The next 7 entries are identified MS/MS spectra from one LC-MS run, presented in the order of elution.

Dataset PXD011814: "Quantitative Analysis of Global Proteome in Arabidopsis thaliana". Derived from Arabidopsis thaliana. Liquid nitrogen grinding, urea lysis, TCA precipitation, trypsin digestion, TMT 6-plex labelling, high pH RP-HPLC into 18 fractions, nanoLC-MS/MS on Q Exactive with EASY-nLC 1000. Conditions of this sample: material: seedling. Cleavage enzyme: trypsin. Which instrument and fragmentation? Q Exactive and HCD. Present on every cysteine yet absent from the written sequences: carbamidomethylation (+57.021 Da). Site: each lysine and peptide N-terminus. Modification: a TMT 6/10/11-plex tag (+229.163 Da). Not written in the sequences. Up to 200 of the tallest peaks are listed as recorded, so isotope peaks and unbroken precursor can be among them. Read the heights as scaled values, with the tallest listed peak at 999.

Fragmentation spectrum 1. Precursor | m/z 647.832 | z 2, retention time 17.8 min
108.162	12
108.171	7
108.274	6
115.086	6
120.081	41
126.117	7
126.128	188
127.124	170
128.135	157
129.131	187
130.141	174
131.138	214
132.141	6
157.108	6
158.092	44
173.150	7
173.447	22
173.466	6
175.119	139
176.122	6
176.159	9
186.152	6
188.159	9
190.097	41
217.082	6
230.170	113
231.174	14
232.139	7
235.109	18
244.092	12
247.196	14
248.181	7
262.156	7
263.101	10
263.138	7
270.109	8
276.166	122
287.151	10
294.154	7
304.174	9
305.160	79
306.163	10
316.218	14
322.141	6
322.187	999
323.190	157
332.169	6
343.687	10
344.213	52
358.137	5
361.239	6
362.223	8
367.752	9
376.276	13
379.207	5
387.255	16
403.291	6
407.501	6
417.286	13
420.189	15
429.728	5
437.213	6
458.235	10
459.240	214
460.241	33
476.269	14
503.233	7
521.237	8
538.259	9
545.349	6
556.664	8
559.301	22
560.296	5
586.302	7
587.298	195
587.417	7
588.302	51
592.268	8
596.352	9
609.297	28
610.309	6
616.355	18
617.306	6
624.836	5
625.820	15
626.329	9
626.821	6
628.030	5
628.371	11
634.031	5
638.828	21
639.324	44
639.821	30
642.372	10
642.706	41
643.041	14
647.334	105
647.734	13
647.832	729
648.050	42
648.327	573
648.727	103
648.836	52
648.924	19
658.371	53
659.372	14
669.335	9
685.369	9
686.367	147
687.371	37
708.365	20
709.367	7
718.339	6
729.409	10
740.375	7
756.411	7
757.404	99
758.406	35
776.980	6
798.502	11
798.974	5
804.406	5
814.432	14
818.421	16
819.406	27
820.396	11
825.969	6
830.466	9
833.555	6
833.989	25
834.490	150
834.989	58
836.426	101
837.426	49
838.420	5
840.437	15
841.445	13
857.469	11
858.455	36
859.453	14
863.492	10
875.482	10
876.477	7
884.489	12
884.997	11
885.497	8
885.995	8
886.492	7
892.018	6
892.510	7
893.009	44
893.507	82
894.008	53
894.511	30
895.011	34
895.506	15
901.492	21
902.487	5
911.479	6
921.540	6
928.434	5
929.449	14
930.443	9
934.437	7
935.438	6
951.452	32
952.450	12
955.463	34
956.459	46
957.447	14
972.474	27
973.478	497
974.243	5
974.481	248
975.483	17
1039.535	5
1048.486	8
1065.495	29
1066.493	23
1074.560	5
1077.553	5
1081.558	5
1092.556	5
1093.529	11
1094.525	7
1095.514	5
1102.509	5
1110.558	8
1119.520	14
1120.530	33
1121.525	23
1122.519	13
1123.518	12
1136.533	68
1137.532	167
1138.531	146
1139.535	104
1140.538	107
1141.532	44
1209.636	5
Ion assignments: y1 = 175.119; y2 = 322.187; y3 = 437.213; y4 = 538.259; y5 = 609.297; y6 = 708.365; y7 = 836.426; y8 = 951.452; b1 = 344.213; b2 = 459.240; b3 = 587.298; b4 = 686.367; b5 = 757.404; b6 = 858.455; b7 = 973.478; y1-H2O = 157.108; y1-NH3 = 158.092; y2-H2O = 304.174; y2-NH3 = 305.160; y3-NH3 = 420.189; y4-NH3 = 521.237; y5-NH3 = 592.268; y7-H2O = 818.421; y7-NH3 = 819.406; b4-NH3 = 669.335; b5-NH3 = 740.375; b6-H2O = 840.437; b7-H2O = 955.463; b7-NH3 = 956.459; a1 = 316.218; a3 = 559.301; a4 = 658.371; a5 = 729.409; precursor-H2O(2+) = 638.828; precursor-NH3(2+) = 639.324; precursor(2+) = 647.832; internal TD = 217.082; internal DF-CO = 235.109; internal DQ = 244.092; internal DF = 263.101; immonium F = 120.081; whole tag = 230.170; reporter ion = 126.117; reporter ion = 126.128; reporter ion = 127.124; reporter ion = 128.135; reporter ion = 129.131; reporter ion = 130.141; reporter ion = 131.138; reporter ion M+1 = 132.141; y1 M+1 = 176.122; whole tag M+1 = 231.174; y2-NH3 M+1 = 306.163; y2 M+1 = 323.190; b2 M+1 = 460.241; b3 M+1 = 588.302; precursor-NH3(2+) M+1 = 639.821; a4 M+1 = 659.372; b4 M+1 = 687.371; y6 M+1 = 709.367; b5 M+1 = 758.406; y7 M+1 = 837.426; b6-H2O M+1 = 841.445; b6 M+1 = 859.453; y8 M+1 = 952.450; b7 M+1 = 974.481; b7 M+2 = 975.483
Call: NDQVATDFR
Assignment confidence: very high, 99%
PTMs: only the fixed ones
Elemental formula: C52[13C]4H88N15[15N]O19
Explained intensity: 64%
Precursor neutral mass: 1293.649 Da

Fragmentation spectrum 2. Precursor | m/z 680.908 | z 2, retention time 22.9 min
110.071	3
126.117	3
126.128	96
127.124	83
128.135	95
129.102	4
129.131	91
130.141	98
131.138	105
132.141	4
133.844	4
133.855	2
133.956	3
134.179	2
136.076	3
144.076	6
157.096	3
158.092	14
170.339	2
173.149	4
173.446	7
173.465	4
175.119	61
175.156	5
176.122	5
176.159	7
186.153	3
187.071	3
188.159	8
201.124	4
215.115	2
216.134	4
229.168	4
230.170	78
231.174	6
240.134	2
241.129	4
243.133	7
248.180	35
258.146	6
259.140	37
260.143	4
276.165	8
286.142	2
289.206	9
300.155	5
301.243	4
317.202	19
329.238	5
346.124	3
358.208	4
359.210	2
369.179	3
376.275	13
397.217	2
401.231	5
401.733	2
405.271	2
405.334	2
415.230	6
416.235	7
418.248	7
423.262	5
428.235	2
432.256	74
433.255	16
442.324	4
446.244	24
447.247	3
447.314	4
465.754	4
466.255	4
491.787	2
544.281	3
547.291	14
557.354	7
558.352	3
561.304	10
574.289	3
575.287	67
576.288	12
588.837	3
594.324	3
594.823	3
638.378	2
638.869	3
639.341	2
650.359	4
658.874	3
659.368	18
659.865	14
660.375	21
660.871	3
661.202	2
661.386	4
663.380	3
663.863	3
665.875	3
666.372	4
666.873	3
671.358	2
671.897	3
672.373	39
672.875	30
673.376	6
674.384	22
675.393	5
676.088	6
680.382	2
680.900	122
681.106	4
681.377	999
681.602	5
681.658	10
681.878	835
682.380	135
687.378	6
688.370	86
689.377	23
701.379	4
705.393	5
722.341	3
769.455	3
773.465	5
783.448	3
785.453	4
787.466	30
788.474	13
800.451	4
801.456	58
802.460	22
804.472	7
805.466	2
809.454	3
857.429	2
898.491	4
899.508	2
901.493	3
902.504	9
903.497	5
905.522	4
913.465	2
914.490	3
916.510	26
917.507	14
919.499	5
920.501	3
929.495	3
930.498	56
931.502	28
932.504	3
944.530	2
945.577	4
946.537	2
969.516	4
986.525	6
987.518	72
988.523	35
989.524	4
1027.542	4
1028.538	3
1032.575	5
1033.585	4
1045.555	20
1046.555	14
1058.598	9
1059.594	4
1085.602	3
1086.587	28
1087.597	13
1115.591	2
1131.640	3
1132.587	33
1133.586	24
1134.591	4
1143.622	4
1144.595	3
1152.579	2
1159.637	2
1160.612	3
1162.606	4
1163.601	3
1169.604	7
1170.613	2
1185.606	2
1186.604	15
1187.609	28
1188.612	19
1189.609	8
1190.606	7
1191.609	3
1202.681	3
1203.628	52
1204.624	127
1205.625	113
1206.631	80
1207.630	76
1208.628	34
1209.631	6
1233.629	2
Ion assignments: y1 = 376.275; y2 = 447.314; y4 = 705.393; y5 = 804.472; y6 = 919.499; y7 = 1032.575; b1 = 329.238; b2 = 442.324; b3 = 557.354; b5 = 785.453; b6 = 914.490; y4-H2O = 687.378; y4-NH3 = 688.370; y6-H2O = 901.493; a1 = 301.243; precursor-H2O(2+) = 671.897; whole tag = 230.170; reporter ion = 126.117; reporter ion = 126.128; reporter ion = 127.124; reporter ion = 128.135; reporter ion = 129.131; reporter ion = 130.141; reporter ion = 131.138; reporter ion M+1 = 132.141; whole tag M+1 = 231.174; b3 M+1 = 558.352; y4-NH3 M+1 = 689.377; y6 M+1 = 920.501; y7 M+1 = 1033.585
Call: VIDVEEAK
Assignment confidence: high, 90%
PTMs: only the fixed ones
Elemental formula: C55[13C]8H107N11[15N]2O19
Explained intensity: 17%
Precursor neutral mass: 1359.801 Da

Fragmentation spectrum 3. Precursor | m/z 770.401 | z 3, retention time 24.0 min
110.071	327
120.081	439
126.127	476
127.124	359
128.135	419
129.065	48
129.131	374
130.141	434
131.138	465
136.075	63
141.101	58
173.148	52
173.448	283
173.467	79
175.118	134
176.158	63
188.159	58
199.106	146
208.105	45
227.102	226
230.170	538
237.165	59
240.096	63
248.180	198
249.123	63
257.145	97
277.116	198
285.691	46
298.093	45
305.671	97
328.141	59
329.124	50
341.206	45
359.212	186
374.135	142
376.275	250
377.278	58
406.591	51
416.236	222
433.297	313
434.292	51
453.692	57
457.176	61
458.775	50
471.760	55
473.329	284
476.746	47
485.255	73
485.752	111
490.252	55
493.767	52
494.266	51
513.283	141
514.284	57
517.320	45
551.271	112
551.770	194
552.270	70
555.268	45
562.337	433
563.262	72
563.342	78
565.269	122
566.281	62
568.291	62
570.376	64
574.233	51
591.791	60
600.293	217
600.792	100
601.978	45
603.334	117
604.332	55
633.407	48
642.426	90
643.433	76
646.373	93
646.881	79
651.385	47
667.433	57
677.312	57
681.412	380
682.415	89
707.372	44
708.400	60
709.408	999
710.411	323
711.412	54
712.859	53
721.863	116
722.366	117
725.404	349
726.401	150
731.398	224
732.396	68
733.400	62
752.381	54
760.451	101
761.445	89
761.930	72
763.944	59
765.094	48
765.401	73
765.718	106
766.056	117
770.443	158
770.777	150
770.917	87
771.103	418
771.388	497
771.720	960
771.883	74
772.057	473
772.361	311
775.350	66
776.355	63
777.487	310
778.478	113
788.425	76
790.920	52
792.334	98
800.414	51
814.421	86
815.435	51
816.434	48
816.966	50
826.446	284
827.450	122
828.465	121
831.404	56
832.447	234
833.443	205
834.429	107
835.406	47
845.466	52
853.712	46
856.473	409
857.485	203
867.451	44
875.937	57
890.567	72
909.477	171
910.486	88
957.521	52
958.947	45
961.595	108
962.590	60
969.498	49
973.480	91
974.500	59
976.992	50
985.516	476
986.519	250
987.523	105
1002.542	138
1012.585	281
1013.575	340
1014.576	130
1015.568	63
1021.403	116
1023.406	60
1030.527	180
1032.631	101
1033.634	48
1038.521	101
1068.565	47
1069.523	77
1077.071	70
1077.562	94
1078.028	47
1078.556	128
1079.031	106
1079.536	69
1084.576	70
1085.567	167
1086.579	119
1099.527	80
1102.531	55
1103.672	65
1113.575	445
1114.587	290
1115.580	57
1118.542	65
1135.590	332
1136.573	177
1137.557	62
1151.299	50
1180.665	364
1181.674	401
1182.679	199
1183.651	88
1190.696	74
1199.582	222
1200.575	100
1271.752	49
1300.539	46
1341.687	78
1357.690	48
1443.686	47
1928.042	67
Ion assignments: y1 = 175.118; y5 = 642.426; y9 = 1012.585; y11 = 1180.665; b1 = 359.212; b2 = 490.252; b3 = 603.334; b4 = 731.398; b5 = 832.447; b6 = 969.498; b6(2+) = 485.255; b7(2+) = 565.269; b5-H2O = 814.421; b6-NH3(2+) = 476.746; immonium H = 110.071; whole tag = 230.170; reporter ion = 126.127; reporter ion = 127.124; reporter ion = 128.135; reporter ion = 129.131; reporter ion = 130.141; reporter ion = 131.138; b3 M+1 = 604.332; y5 M+1 = 643.433; b4 M+1 = 732.396; b4 M+2 = 733.400; b5 M+1 = 833.443; y11 M+1 = 1181.674; y11 M+2 = 1182.679
Call: EMIQTHCPAPASDIQILR
Assignment confidence: high, 90%
PTMs: only the fixed ones
Elemental formula: C96[13C]4H166N27[15N]O30S2
Explained intensity: 23%
Precursor neutral mass: 2308.181 Da

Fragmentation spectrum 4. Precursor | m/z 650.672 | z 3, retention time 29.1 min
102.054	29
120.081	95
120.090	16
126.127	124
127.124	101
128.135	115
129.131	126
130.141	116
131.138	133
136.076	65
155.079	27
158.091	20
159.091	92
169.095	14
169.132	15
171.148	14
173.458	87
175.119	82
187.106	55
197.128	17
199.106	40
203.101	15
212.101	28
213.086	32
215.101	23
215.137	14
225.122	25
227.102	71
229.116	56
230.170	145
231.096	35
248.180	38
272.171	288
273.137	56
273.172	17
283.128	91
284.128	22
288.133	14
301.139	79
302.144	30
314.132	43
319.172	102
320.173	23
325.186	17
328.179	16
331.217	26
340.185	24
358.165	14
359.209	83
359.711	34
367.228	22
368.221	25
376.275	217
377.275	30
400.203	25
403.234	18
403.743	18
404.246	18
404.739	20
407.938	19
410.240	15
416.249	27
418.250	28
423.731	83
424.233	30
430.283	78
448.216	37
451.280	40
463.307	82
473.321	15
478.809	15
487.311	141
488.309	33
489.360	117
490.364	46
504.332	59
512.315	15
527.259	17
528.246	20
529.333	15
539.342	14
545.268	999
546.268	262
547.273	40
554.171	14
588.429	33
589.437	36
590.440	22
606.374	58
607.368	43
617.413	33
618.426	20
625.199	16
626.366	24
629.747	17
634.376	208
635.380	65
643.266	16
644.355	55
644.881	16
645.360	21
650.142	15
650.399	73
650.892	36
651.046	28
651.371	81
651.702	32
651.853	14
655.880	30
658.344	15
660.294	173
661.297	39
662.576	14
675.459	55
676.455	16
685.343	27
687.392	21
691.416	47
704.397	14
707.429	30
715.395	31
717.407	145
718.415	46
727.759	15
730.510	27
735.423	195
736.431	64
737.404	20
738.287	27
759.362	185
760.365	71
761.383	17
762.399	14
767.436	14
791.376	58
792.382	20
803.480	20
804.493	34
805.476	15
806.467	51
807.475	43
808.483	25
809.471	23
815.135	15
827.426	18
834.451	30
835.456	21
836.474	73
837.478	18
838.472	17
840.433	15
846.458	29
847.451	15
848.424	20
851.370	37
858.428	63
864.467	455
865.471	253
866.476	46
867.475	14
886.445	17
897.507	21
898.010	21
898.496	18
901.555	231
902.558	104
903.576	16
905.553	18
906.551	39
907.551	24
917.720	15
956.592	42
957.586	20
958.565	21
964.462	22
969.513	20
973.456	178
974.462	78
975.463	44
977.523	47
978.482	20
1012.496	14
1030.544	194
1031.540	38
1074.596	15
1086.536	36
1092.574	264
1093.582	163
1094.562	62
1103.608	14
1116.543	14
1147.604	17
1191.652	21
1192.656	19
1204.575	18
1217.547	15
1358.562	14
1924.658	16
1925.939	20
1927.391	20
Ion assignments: y1 = 175.119; y3 = 319.172; y4 = 448.216; y5 = 545.268; y5(2+) = 273.137; y6 = 660.294; y7 = 759.362; y8 = 858.428; y9 = 973.456; y10 = 1086.536; b1 = 331.217; b2 = 430.283; b3 = 487.311; b4 = 634.376; b5 = 735.423; b6 = 864.467; b8 = 1092.574; b9 = 1191.652; y1-NH3 = 158.091; y5-H2O = 527.259; y5-NH3 = 528.246; y6-NH3 = 643.266; b5-H2O = 717.407; b6-H2O = 846.458; a5 = 707.429; a6 = 836.474; internal DV-CO = 187.106; internal PE-CO = 199.106; internal TE-CO = 203.101; internal DP = 213.086; internal DV = 215.101; internal PE = 227.102; internal ID = 229.116; internal TE = 231.096; internal PES = 314.132; immonium E = 102.054; immonium F = 120.081; whole tag = 230.170; reporter ion = 126.127; reporter ion = 127.124; reporter ion = 128.135; reporter ion = 129.131; reporter ion = 130.141; reporter ion = 131.138; y3 M+1 = 320.173; y5 M+1 = 546.268; y5 M+2 = 547.273; b4 M+1 = 635.380; y6 M+1 = 661.297; b5-H2O M+1 = 718.415; b5 M+1 = 736.431; y7 M+1 = 760.365; a6 M+1 = 837.478; b6 M+1 = 865.471; b6 M+2 = 866.476; b6 M+3 = 867.475; y9 M+1 = 974.462; y9 M+2 = 975.463; b8 M+1 = 1093.582; b9 M+1 = 1192.656
Call: TVGFTEIDVVDPESGR
Assignment confidence: very high, 99%
PTMs: only the fixed ones
Elemental formula: C82[13C]4H137N20[15N]O30
Explained intensity: 56%
Precursor neutral mass: 1948.994 Da

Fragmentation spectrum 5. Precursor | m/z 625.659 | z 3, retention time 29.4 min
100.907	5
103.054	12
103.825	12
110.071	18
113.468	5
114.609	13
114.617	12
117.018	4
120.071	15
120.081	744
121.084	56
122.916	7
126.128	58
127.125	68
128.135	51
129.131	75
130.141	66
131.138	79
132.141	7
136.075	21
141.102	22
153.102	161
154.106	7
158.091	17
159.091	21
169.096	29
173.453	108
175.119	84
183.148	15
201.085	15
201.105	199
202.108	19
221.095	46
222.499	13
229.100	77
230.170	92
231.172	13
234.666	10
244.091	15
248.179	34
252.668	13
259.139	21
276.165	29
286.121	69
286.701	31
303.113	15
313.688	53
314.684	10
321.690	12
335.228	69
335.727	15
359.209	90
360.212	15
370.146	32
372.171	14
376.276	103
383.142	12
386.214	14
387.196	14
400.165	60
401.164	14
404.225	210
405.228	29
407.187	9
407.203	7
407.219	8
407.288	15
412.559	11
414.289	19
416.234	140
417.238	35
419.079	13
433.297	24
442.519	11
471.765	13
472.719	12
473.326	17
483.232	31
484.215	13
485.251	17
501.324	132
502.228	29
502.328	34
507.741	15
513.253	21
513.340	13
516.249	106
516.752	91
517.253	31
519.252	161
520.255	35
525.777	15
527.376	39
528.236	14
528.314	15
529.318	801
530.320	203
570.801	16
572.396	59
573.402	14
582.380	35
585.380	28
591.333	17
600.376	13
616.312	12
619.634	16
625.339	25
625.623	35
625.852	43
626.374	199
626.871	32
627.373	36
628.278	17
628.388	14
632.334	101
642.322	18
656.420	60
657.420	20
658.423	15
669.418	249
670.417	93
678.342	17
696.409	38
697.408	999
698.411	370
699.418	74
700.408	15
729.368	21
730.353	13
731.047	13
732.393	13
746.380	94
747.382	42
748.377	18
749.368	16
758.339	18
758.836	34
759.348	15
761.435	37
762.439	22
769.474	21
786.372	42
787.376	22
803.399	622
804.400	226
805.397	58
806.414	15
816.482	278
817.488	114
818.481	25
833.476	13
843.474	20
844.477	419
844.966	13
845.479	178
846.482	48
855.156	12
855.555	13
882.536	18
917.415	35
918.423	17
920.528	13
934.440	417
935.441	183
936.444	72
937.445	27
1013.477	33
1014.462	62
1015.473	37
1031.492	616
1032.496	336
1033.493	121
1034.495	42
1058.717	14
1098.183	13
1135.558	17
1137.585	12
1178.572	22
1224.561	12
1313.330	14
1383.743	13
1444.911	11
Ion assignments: y1 = 175.119; y2 = 276.165; y3 = 404.225; y4 = 519.252; y5 = 632.334; y6 = 746.380; y7 = 803.399; y8 = 934.440; y9 = 1031.492; y9(2+) = 516.249; b1 = 359.209; b2 = 416.234; b3 = 529.318; b5 = 697.408; b6 = 844.477; y1-NH3 = 158.091; y2-NH3 = 259.139; y3-H2O = 386.214; y3-NH3 = 387.196; y4-NH3 = 502.228; y7-NH3 = 786.372; y8-NH3 = 917.415; y9-H2O = 1013.477; y9-NH3 = 1014.462; y9-NH3(2+) = 507.741; a3 = 501.324; a6 = 816.482; internal PA-CO = 141.102; internal PA = 169.096; internal PM-CO = 201.105; internal PM = 229.100; internal DQ = 244.091; internal PMG = 286.121; internal MGN = 303.113; internal PMGN = 400.165; internal PMGNID = 628.278; immonium F = 120.081; whole tag = 230.170; reporter ion = 126.128; reporter ion = 127.125; reporter ion = 128.135; reporter ion = 129.131; reporter ion = 130.141; reporter ion = 131.138; immonium F M+1 = 121.084; reporter ion M+1 = 132.141; internal PM-CO M+1 = 202.108; whole tag M+1 = 231.172; b1 M+1 = 360.212; y3 M+1 = 405.228; b2 M+1 = 417.238; a3 M+1 = 502.328; y9(2+) M+1 = 516.752; y9(2+) M+2 = 517.253; y4 M+1 = 520.255; b3 M+1 = 530.320; b5 M+1 = 698.411; b5 M+2 = 699.418; y6 M+1 = 747.382; y7-NH3 M+1 = 787.376; y7 M+1 = 804.400; y7 M+2 = 805.397; a6 M+1 = 817.488; b6 M+1 = 845.479; b6 M+2 = 846.482; y8-NH3 M+1 = 918.423; y8 M+1 = 935.441; y8 M+2 = 936.444; y8 M+3 = 937.445; y9-NH3 M+1 = 1015.473; y9 M+1 = 1032.496; y9 M+2 = 1033.493; y9 M+3 = 1034.495
Call: EGLPAFPMGNIDQTR
Assignment confidence: very high, 99%
PTMs: only the fixed ones
Elemental formula: C79[13C]4H132N21[15N]O25S
Explained intensity: 77%
Species: Arabidopsis thaliana
Precursor neutral mass: 1873.955 Da

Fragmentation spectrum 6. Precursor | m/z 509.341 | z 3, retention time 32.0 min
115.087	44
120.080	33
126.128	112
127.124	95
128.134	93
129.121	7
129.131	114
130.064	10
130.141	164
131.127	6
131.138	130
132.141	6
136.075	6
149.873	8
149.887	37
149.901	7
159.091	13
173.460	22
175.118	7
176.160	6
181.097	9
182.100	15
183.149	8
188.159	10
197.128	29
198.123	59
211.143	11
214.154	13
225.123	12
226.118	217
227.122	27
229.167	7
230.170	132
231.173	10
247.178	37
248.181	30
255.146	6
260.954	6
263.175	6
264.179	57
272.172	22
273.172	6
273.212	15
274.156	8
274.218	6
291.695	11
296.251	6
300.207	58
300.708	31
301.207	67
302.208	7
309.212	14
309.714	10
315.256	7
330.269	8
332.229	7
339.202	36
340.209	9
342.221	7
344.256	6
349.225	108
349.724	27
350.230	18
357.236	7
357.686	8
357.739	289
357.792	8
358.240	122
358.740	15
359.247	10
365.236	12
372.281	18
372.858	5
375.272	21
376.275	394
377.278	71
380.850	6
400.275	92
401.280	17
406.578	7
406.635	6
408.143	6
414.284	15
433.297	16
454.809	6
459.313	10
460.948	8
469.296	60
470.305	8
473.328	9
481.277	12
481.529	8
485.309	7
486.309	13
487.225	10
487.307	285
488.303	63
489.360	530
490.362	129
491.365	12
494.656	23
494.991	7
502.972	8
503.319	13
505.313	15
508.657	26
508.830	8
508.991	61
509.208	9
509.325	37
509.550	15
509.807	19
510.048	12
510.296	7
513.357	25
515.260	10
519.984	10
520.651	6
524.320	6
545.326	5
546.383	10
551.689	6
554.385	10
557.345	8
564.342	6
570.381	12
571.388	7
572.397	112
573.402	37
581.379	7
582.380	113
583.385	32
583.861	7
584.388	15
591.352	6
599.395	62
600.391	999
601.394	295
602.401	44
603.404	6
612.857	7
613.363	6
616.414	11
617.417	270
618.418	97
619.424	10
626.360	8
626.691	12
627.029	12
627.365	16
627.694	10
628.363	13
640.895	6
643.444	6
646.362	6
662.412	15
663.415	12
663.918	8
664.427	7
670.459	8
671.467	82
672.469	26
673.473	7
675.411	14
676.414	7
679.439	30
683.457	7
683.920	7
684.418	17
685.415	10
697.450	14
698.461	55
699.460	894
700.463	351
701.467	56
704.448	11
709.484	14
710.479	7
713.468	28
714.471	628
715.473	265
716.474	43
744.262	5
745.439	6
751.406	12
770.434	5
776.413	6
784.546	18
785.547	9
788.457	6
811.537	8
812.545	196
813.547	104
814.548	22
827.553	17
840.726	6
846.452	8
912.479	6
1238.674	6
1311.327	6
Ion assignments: y1 = 376.275; y2 = 489.360; y3 = 617.417; y3(2+) = 309.212; y4 = 714.471; y4(2+) = 357.739; y5 = 827.553; y5(2+) = 414.284; b1 = 301.207; b2 = 400.275; b3 = 487.307; b4 = 600.391; b5 = 699.460; b6 = 812.545; y4-NH3 = 697.450; y4-NH3(2+) = 349.225; b3-H2O = 469.296; b4-H2O = 582.380; a1 = 273.212; a2 = 372.281; a3 = 459.313; a4 = 572.397; a5 = 671.467; a6 = 784.546; internal LP-CO = 183.149; internal PQ-CO = 198.123; internal LP = 211.143; internal PQ = 226.118; internal LPQ = 339.202; whole tag = 230.170; reporter ion = 126.128; reporter ion = 127.124; reporter ion = 128.134; reporter ion = 129.131; reporter ion = 130.141; reporter ion = 131.138; reporter ion M+1 = 132.141; internal PQ M+1 = 227.122; whole tag M+1 = 231.173; a1 M+1 = 274.218; b1 M+1 = 302.208; y3(2+) M+1 = 309.714; y4-NH3(2+) M+1 = 349.724; y4(2+) M+1 = 358.240; y4(2+) M+2 = 358.740; y1 M+1 = 377.278; b2 M+1 = 401.280; y2 M+1 = 490.362; y2 M+2 = 491.365; a4 M+1 = 573.402; b4-H2O M+1 = 583.385; b4-H2O M+2 = 584.388; b4 M+1 = 601.394; b4 M+2 = 602.401; b4 M+3 = 603.404; y3 M+1 = 618.418; y3 M+2 = 619.424; a5 M+1 = 672.469; a5 M+2 = 673.473; b5 M+1 = 700.463; b5 M+2 = 701.467; y4 M+1 = 715.473; y4 M+2 = 716.474; a6 M+1 = 785.547; b6 M+1 = 813.547; b6 M+2 = 814.548
Call: AVSLVLPQLK
Assignment confidence: very high, 99%
PTMs: only the fixed ones
Elemental formula: C66[13C]8H130N14[15N]2O17
Explained intensity: 82%
Precursor neutral mass: 1525.001 Da

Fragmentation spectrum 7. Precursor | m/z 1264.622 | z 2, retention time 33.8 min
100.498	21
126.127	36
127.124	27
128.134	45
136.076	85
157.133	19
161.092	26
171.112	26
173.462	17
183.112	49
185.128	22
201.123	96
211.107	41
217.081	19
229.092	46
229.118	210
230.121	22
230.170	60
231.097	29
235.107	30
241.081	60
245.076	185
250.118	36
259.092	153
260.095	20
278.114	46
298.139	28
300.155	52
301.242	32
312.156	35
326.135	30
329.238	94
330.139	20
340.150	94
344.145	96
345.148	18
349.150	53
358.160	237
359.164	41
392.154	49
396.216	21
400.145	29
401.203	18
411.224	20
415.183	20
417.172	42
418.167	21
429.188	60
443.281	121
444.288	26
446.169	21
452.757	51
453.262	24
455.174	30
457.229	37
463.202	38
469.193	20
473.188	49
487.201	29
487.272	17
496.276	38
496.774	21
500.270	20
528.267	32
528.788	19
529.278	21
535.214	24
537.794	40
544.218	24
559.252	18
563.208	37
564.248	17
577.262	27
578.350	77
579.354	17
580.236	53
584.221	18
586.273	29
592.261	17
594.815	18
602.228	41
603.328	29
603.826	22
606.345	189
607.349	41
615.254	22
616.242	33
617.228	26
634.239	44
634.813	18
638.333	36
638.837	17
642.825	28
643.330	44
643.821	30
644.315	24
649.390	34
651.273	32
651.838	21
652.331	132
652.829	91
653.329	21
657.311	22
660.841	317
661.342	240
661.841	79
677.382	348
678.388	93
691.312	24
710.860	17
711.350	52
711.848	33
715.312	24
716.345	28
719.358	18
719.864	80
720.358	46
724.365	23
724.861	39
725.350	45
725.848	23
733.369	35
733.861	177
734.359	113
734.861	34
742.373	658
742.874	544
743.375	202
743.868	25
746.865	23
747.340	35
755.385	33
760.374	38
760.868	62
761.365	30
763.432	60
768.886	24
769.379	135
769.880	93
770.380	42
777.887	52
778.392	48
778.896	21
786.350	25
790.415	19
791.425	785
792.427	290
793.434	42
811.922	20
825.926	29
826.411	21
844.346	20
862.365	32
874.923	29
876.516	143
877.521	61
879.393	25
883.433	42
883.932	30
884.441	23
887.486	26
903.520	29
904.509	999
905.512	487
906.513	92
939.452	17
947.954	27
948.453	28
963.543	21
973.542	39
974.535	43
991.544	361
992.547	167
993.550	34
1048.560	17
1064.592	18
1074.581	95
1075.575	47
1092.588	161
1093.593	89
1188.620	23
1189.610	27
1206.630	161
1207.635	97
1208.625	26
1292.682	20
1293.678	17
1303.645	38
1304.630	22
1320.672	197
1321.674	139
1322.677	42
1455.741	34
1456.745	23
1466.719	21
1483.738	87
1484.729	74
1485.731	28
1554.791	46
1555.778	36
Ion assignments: y2 = 161.092; b1 = 329.238; b2 = 443.281; b3 = 606.345; b4 = 677.382; b5 = 791.425; b6 = 904.509; b7 = 991.544; b8 = 1092.588; b9 = 1206.630; b10 = 1320.672; b11 = 1483.738; b6-NH3 = 887.486; b8-H2O = 1074.581; b9-H2O = 1188.620; b9-NH3 = 1189.610; b10-NH3 = 1303.645; b11-NH3 = 1466.719; a1 = 301.242; a3 = 578.350; a4 = 649.390; a5 = 763.432; a6 = 876.516; a7 = 963.543; a8 = 1064.592; a10 = 1292.682; a11 = 1455.741; internal AL-CO = 157.133; internal VA = 171.112; internal IS-H2O = 183.112; internal AL = 185.128; internal IS = 201.123; internal DE-CO = 217.081; internal NN = 229.092; internal LD = 229.118; internal EE-CO = 231.097; internal YA = 235.107; internal EE-H2O = 241.081; internal DE = 245.076; internal NY-CO = 250.118; internal EE = 259.092; internal NY = 278.114; internal ALD = 300.155; internal DEV-H2O = 326.135; internal TNN = 330.139; internal LDE-H2O = 340.150; internal DEV = 344.145; internal NYA = 349.150; internal LDE = 358.160; internal NNY = 392.154; internal STNN = 417.172; internal LDEV = 457.229; internal DEVE = 473.188; internal EVEE = 487.201; immonium Y = 136.076; whole tag = 230.170; reporter ion = 126.127; reporter ion = 127.124; reporter ion = 128.134; internal LD M+1 = 230.121; internal EE M+1 = 260.095; internal DEV M+1 = 345.148; internal LDE M+1 = 359.164; b2 M+1 = 444.288; a3 M+1 = 579.354; b3 M+1 = 607.349; b4 M+1 = 678.388; b5 M+1 = 792.427; b5 M+2 = 793.434; a6 M+1 = 877.521; b6 M+1 = 905.512; b6 M+2 = 906.513; b7 M+1 = 992.547; b7 M+2 = 993.550; b8-H2O M+1 = 1075.575; b8 M+1 = 1093.593; b9 M+1 = 1207.635; a10 M+1 = 1293.678; b10 M+1 = 1321.674; b10 M+2 = 1322.677; a11 M+1 = 1456.745; b11 M+1 = 1484.729; b11 M+2 = 1485.731
Call: VNYANISTNNYALDEVEEVAA
Assignment confidence: very high, 99%
PTMs: only the fixed ones
Elemental formula: C107[13C]4H171N26[15N]O40
Explained intensity: 58%
Precursor neutral mass: 2527.229 Da